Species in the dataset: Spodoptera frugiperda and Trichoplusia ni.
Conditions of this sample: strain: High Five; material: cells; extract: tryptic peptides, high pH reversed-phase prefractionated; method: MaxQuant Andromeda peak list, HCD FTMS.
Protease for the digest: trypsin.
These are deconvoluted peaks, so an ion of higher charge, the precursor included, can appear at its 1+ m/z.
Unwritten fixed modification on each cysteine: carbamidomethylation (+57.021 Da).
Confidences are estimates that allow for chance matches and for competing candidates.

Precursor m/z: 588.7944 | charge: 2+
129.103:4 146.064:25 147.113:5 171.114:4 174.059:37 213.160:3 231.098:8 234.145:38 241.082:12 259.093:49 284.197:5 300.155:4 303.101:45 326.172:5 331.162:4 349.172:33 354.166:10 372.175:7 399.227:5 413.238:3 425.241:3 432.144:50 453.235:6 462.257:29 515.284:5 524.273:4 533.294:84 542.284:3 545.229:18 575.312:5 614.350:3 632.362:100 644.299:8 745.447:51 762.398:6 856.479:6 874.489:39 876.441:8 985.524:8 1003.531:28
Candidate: [Acetyl]-MEEIVALDSK
Certainty: secure
Calculated mass: 1175.5744 Da
Mass error: -0.1 ppm
Cleavages seen: 9 of 9
Source protein: MKI67 FHA domain-interacting nucleolar phosphoprotein (LOC113500530, A0A7E5WAD3)
Residues: 1-10
Organism: Trichoplusia ni
Measured neutral mass: 1175.574 Da
Residues whose order the peaks leave open: none
Matched peaks:
632.362  y6
533.294  y5
745.447  y7
432.144  b3
259.093  internal-EE
303.101  b2
874.489  y8
234.145  y2
174.059  b1
349.172  y3
462.257  y4
1003.531  y9
146.064  a1
545.229  b4
241.082  internal-EE-H2O
354.166  internal-EEI-H2O
985.524  y9-H2O
231.098  internal-EE-CO
644.299  b5
372.175  internal-EEI
856.479  y8-H2O
399.227  internal-VALD
284.197  internal-IVA
147.113  y1
515.284  y5-H2O
300.155  internal-ALD
171.114  internal-VA
331.162  y3-H2O
129.103  y1-H2O
614.350  y6-H2O
413.238  internal-EIVA
213.160  internal-IV